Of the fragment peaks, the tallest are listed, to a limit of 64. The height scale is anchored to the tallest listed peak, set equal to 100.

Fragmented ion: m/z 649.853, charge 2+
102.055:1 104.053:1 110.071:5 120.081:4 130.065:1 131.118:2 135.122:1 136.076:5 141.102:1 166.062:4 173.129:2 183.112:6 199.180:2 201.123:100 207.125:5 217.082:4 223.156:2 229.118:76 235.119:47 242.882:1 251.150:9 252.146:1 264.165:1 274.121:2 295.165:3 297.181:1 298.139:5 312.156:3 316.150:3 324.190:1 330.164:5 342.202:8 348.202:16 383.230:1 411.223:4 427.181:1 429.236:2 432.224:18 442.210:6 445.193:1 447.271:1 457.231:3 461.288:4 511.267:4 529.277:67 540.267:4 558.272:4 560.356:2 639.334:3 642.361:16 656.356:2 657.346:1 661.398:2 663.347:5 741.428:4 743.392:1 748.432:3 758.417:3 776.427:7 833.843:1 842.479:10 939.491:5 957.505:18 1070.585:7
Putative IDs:
1. DLLDTVLPHLY - confident
Molecular formula: C61H95N13O18; Theoretical neutral mass: 1297.6918 Da; Share of listed intensity explained: 86%; Cleavages seen: 8 of 10; Source protein: Cullin-associated NEDD8-dissociated protein 1 (CAND1, Q86VP6); Location: 1043-1053; Taxon: Homo sapiens; Precursor neutral mass: 1297.691 Da; Order taken from the database: D1-L2, L10-Y11
Peak labels:
- y2, 295.165
- y3, 432.224
- y4, 529.277
- y5, 642.361
- y6, 741.428
- y7, 842.479
- y8, 957.505
- y9, 1070.585
- b2, 229.118
- b3, 342.202
- b4, 457.231
- b5, 558.272
- b6, 657.346
- y4-H2O, 511.267
- y8-H2O, 939.491
- b3-H2O, 324.190
- b5-H2O, 540.267
- b6-H2O, 639.334
- a2, 201.123
- a4, 429.236
- internal PH-CO, 207.125
- internal DT, 217.082
- internal HL-CO, 223.156
- internal PH, 235.119
- internal HL, 251.150
- internal DTV-H2O, 298.139
- internal LDT-H2O, 312.156
- internal DTV, 316.150
- internal LDT, 330.164
- internal LPH, 348.202
- internal VLPH, 447.271
- internal LPHL, 461.288
- imm H, 110.071
- imm Y, 136.076

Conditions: Sample organism: Homo sapiens. Steady-state SILAC comparison of autophagy-deficient (Atg5 knockout) and wild-type primary human fibroblasts. Heavy-labeled wild-type cells with vector were mixed 1:1 with unlabeled Atg5-/- cells from quiescent cultures, then fractionated and analyzed by LC-MS/MS. Recorded for this sample: run type: fraction series; material: primary fibroblasts, quiescent; genotype: mixed 1:1: Atg5 knockout and wild type with vector; method: SILAC 13C6 Arg/Lys heavy (wild type) vs light (Atg5-/-), high-pH fractionation, Q Exactive; silac mix: heavy wild type plus vector, light Atg5-/-; fraction: fraction 4. Tandem mass spectra were obtained by HCD.